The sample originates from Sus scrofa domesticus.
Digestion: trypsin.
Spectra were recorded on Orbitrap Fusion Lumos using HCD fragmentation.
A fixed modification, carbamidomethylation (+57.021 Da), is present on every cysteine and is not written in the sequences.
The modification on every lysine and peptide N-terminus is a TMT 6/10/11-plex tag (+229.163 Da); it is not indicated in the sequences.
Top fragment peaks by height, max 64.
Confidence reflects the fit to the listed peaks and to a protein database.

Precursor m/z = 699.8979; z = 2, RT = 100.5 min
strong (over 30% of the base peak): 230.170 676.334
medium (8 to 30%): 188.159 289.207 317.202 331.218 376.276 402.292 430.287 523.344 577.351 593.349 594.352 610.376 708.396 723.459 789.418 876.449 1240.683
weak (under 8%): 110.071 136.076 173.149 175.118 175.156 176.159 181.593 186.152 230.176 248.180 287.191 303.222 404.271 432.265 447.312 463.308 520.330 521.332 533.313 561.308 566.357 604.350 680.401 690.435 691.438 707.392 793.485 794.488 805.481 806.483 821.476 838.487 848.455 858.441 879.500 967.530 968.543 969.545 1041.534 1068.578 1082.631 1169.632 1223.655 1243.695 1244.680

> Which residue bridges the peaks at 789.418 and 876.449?
The residue mass of serine (S) is 87.032, which matches the gap of 87.031.

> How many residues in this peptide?
Peptide length = 8 residues.

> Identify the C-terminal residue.
Lysine, K.

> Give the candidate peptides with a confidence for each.
TTEDLSFK (99%)

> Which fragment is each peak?
376.276 is y1; 523.344 is y2; 610.376 is y3; 723.459 is y4; 838.487 is y5; 967.530 is y6; 1068.578 is y7; 331.218 is b1; 432.265 is b2; 561.308 is b3; 676.334 is b4; 789.418 is b5; 876.449 is b6; 593.349 is y3-NH3; 858.441 is b6-H2O; 303.222 is a1; 404.271 is a2; 533.313 is a3; 848.455 is a6; 230.170 is intact tag
Looks chimeric with: SLYNLGGSK, charge 2, m/z 698.91; its peaks: 430.287 is b2; 463.308 is y2; 520.330 is y3; 577.351 is y4; 690.435 is y5; 707.392 is b4